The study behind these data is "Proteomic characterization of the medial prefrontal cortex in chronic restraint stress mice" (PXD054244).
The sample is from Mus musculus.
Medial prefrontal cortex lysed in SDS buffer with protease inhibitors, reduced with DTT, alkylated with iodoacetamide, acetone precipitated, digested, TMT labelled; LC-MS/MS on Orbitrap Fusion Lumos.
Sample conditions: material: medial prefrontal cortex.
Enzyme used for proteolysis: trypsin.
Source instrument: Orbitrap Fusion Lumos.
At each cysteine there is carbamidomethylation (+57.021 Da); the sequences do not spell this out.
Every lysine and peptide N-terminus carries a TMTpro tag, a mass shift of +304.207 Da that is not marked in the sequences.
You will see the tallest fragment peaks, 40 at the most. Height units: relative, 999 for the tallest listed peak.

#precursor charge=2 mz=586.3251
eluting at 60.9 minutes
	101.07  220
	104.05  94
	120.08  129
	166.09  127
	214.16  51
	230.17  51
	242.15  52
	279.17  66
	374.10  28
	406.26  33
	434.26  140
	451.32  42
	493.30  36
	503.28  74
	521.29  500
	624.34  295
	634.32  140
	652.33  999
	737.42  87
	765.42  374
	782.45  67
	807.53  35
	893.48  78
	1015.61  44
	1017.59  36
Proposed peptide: ESMIQLF - firm
Elemental formula: C47[13C]7H87N9[15N]2O15S | Calculated monoisotopic mass: 1170.6279 Da | Matched intensity: 92% | Bond coverage: 6 of 6 | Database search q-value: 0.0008 | Observed mass: 1170.636 Da
Peak annotations:
- 166.09: y1
- 279.17: y2
- 434.26: b1
- 521.29: b2
- 652.33: b3
- 765.42: b4
- 893.48: b5
- 503.28: b2-H2O
- 634.32: b3-H2O
- 406.26: a1
- 493.30: a2
- 624.34: a3
- 737.42: a4
- 214.16: internal IQ-CO
- 242.15: internal IQ
- 101.07: imm Q
- 104.05: imm M
- 120.08: imm F